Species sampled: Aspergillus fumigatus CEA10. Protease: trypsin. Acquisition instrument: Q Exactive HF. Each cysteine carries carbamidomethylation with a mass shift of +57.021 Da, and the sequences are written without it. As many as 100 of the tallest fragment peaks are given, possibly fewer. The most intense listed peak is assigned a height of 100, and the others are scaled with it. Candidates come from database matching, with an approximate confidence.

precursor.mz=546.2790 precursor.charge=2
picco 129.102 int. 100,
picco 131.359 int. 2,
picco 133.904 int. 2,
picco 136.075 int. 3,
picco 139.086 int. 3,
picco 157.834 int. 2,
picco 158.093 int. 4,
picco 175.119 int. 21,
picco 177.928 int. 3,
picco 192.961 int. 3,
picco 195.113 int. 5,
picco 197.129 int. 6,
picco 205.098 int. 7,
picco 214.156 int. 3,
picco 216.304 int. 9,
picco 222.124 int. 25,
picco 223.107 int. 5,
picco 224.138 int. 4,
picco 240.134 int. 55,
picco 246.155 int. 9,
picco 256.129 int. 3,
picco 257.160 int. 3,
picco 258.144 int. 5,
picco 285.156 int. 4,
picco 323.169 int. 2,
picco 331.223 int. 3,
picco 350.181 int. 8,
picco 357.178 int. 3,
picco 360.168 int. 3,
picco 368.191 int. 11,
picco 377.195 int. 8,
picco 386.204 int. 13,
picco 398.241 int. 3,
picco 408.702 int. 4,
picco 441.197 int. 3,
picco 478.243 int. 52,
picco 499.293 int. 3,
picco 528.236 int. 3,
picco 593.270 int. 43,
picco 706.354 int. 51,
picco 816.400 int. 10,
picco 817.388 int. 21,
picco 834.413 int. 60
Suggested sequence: EKQLDTMAR [high, 99%]
PTMs: none; Matched intensity: 64%; Backbone bonds with an ion: 7 of 8; From protein: Acetyl-CoA carboxylase (CUT6, A0A9P8NP38); Position in protein: 2069-2077; Organism: Aspergillus fumigatus; Observed mass: 1090.543 Da; Residues the ladder does not order: E1-K2
Peak assignments: 158.093 = y1-NH3, 175.119 = y1, 240.134 = b2-H2O, 246.155 = y2, 257.160 = int. KQ, 258.144 = b2, 357.178 = int. QLD, 360.168 = y3-NH3, 368.191 = b3-H2O, 377.195 = y3, 386.204 = b3, 408.702 = y7-H2O++, 478.243 = y4, 499.293 = b4, 593.270 = y5, 706.354 = y6, 816.400 = y7-H2O, 817.388 = y7-NH3, 834.413 = y7